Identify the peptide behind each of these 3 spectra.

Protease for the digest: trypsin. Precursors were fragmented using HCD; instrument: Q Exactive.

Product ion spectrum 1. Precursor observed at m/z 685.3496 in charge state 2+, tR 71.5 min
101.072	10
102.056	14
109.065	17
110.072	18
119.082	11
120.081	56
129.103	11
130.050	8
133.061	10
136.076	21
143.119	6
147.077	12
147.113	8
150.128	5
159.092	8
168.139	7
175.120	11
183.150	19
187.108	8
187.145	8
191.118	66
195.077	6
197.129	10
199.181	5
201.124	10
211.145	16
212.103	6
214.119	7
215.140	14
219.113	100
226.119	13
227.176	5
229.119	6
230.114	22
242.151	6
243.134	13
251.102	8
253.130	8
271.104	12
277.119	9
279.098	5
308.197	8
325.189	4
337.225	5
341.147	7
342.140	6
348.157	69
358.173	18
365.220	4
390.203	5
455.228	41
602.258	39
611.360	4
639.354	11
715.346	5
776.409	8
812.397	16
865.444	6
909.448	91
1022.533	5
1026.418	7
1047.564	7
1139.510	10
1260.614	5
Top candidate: AFELPPLPYAHD - confident, 99%
Precursor error: +9.7 ppm
Cleavage: one end was not made by the enzyme
Identified fragments: {"imm E": 102.056, "imm H": 110.072, "imm F": 120.081, "imm Y": 136.076, "internal LP-CO": 183.150, "a2": 191.118, "internal LP": 211.145, "internal EL-CO": 215.140, "b2": 219.113, "internal EL": 243.134, "y2": 271.104, "internal FE": 277.119, "internal LPP": 308.197, "y3": 342.140, "b3": 348.157, "y6++": 358.173, "internal FEL": 390.203, "y8++": 455.228, "y5": 602.258, "internal PPLPYA": 639.354, "y6": 715.346, "y7": 812.397, "y8": 909.448, "y9": 1022.533}

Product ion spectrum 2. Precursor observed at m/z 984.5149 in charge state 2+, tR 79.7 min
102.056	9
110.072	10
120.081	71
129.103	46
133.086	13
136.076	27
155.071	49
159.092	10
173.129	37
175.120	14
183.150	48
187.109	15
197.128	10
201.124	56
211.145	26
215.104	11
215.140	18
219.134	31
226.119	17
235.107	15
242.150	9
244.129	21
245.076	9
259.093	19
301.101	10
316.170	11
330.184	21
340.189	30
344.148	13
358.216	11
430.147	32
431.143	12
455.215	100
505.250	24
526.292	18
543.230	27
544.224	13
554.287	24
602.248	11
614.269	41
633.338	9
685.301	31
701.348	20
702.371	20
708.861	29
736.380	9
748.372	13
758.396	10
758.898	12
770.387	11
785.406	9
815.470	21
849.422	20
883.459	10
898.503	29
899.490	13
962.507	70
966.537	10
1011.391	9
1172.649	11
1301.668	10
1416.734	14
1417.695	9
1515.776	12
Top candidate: LTDKPFLM[Oxidation]PIEDVFSIS - confident, 99%
Precursor error: +9.7 ppm
Cleavage: one end was not made by the enzyme
Identified fragments: {"imm E": 102.056, "imm F": 120.081, "b2-H2O": 197.128, "y2-H2O": 201.124, "b2": 215.140, "y2": 219.134, "internal PIE": 340.189, "internal EDV": 344.148, "internal PFL": 358.216, "internal PIED": 455.215, "internal PFLM[Oxidation]": 505.250, "internal PIEDV": 554.287, "b6": 702.371, "b12++": 708.861, "b13++": 758.396, "b13++ isotope": 758.898, "b7": 815.470, "b8-CH4SO": 898.503, "b8": 962.507, "b10": 1172.649, "b11": 1301.668, "b12": 1416.734, "b13": 1515.776}

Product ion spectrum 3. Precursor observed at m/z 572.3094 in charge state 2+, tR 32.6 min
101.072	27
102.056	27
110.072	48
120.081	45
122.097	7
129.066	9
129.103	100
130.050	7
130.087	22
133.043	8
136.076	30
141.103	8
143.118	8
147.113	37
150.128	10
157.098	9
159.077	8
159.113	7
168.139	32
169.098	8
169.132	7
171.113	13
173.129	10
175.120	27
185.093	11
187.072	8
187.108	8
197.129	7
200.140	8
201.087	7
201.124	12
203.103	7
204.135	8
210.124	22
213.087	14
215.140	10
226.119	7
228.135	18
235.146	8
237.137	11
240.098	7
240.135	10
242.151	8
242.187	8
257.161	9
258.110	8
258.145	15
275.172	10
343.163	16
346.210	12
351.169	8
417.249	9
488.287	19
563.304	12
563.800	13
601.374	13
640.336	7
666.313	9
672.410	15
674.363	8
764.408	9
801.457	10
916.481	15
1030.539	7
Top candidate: [Formyl]-KADEALAAAQK - fairly confident, 85%
Precursor error: +9.7 ppm
Identified fragments: {"imm Q": 101.072, "imm E": 102.056, "a1": 129.103, "y1-NH3": 130.087, "y1": 147.113, "b1": 157.098, "a2": 200.140, "b2-H2O": 210.124, "b2": 228.135, "y2-H2O": 257.161, "y2-NH3": 258.145, "y2": 275.172, "b3": 343.163, "y3": 346.210, "y4": 417.249, "y5": 488.287, "precursor-H2O++": 563.304, "precursor-NH3++": 563.800, "y6": 601.374, "y7": 672.410, "y8": 801.457, "y9": 916.481}